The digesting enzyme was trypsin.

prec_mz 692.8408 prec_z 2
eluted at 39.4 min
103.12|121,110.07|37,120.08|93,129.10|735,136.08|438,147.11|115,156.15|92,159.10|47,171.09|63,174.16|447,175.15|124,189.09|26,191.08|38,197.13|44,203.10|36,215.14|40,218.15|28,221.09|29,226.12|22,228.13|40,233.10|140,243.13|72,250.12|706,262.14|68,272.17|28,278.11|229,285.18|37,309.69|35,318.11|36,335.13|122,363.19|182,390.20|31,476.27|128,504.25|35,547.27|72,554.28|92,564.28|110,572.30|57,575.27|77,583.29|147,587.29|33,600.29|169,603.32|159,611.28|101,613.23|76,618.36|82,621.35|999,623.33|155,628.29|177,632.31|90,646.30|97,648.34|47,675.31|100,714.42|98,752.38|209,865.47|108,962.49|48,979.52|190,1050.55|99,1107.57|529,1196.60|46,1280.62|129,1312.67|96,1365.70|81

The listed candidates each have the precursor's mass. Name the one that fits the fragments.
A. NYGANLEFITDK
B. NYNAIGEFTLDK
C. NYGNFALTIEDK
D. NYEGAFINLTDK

NYGANLEFITDK (A). Count of matched b and y ions: 13 for A, 8 for B, 7 for C and 7 for D.

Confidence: 0.99
Interpreted peaks:
- immonium F, 120.08
- y1-18, 129.10
- immonium Y, 136.08
- y1, 147.11
- a2, 250.12
- y2, 262.14
- b2, 278.11
- b3, 335.13
- y3, 363.19
- int(LEF), 390.20
- y4, 476.27
- y10^2+, 554.28
- y5, 623.33
- y6, 752.38
- y7, 865.47
- y8-17, 962.49
- y8, 979.52
- y9, 1050.55
- y10, 1107.57